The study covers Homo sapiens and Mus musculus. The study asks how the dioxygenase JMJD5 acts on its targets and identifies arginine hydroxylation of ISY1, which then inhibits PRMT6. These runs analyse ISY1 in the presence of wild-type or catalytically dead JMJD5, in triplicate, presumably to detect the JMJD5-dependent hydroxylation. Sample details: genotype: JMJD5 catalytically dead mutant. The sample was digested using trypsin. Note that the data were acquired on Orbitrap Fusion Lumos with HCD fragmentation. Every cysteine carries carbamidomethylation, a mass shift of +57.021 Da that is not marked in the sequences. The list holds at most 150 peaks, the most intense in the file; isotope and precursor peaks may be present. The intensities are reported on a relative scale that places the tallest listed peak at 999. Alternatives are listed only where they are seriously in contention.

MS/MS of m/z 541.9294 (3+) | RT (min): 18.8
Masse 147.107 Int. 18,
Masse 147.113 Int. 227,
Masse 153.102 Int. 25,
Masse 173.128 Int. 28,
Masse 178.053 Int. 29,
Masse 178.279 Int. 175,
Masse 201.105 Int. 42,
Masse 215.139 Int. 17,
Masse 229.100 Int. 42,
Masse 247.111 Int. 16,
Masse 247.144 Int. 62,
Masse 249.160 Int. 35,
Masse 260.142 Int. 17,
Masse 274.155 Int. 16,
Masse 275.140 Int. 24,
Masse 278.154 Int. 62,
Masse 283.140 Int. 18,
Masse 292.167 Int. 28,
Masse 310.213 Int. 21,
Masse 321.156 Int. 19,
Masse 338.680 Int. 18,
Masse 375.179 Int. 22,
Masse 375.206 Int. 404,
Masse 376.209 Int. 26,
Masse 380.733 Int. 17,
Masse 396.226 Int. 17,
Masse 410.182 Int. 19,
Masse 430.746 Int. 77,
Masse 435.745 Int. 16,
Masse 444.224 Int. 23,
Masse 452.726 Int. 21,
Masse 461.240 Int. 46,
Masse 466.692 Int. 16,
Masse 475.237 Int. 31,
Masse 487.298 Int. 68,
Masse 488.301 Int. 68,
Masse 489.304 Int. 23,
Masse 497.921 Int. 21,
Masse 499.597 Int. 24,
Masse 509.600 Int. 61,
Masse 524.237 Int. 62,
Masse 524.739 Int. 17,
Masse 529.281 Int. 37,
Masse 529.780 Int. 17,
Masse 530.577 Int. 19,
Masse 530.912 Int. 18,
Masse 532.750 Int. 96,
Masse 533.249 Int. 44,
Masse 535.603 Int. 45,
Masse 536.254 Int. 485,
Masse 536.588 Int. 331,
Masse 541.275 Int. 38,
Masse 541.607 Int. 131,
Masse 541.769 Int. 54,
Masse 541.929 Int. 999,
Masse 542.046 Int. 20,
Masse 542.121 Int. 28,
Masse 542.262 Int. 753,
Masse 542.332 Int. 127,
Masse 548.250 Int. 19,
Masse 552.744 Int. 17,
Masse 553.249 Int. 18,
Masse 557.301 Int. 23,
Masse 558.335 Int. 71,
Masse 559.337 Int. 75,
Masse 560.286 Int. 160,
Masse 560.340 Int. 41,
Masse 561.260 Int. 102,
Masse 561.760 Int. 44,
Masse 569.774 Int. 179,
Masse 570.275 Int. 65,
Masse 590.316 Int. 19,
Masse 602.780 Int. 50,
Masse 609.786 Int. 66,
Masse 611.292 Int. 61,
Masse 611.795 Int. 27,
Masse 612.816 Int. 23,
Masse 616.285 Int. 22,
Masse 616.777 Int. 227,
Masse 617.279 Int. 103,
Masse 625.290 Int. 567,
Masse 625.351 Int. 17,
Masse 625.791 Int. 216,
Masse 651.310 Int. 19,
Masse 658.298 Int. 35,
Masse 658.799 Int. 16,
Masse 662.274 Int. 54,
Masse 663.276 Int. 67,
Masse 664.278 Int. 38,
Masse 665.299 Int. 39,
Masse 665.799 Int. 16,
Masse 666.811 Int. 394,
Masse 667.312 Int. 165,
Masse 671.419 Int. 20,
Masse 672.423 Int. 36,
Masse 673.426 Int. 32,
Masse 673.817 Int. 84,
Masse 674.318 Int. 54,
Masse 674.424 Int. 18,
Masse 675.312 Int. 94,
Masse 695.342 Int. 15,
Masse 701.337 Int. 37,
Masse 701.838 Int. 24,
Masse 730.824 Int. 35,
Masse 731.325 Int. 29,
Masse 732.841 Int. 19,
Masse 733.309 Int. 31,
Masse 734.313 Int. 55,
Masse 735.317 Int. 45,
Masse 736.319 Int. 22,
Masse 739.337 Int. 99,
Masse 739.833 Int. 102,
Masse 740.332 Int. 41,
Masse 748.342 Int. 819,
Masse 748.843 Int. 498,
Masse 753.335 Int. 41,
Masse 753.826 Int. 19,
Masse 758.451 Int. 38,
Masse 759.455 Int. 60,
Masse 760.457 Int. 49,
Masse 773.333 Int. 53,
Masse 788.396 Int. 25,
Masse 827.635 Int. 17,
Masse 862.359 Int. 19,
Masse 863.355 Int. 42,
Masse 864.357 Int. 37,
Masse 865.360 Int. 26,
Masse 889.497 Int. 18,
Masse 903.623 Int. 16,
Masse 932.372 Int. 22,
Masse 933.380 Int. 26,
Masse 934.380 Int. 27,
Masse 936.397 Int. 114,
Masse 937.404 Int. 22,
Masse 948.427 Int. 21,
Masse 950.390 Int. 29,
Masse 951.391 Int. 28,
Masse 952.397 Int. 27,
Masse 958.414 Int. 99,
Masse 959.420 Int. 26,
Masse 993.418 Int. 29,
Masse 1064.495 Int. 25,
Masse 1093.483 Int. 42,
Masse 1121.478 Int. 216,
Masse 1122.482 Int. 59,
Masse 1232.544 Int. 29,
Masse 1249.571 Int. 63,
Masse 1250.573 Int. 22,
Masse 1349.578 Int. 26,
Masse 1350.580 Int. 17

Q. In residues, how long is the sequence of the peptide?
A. Peptide length = 13 residues.

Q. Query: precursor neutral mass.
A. A neutral mass of 1622.766 Da follows from (m/z − 1.00728) × 3.

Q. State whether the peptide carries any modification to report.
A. None.

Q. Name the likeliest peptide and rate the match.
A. KYNNRCLDGQPMK
ID confidence: secure, 99%

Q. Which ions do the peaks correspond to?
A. 541.929 is parent+++; 748.342 is y12++; 542.262 is parent+++ M+1; 625.290 is b10++; 748.843 is y12++ M+1; 536.254 is parent-NH3+++; 375.206 is y3; 666.811 is y11++; 536.588 is parent-NH3+++ M+1; 147.113 is y1; 616.777 is b10-NH3++; 625.791 is b10++ M+1; 667.312 is y11++ M+1; 560.286 is y5; 617.279 is b10-NH3++ M+1; 739.833 is y12-NH3++; 561.260 is b9++; 739.337 is b12++; 532.750 is b8++; 675.312 is y6; 673.817 is b11++; 609.786 is y10++; 1249.571 is b10; 524.237 is b8-NH3++; 278.154 is y2; 674.318 is b11++ M+1; 533.249 is b8++ M+1; 561.760 is b9++ M+1; 201.105 is internal PM-CO; 229.100 is internal PM; 740.332 is y12-NH3++ M+1; 665.299 is b11-NH3++; 730.824 is b12-NH3++; 475.237 is b7++; 731.325 is b12-NH3++ M+1; 1232.544 is b10-NH3; 292.167 is b2; 376.209 is y3 M+1; 788.396 is y7; 1064.495 is b8; 275.140 is b2-NH3; 616.285 is b10-H2O++; 1250.573 is b10 M+1; 948.427 is y8; 410.182 is b6-NH3++; 553.249 is b9-NH3++ M+1; 338.680 is b5++; 283.140 is internal GQP; 552.744 is b9-NH3++; 260.142 is y2-H2O; 524.739 is b8-NH3++ M+1; 665.799 is b11-NH3++ M+1; 274.155 is b2-H2O
Probably co-isolated: RSSSEDAESLAPRSK, charge 3, m/z 540.60; its peaks: 487.298 is y4; 558.335 is y5; 662.274 is b6; 671.419 is y6; 733.309 is b7; 758.451 is y7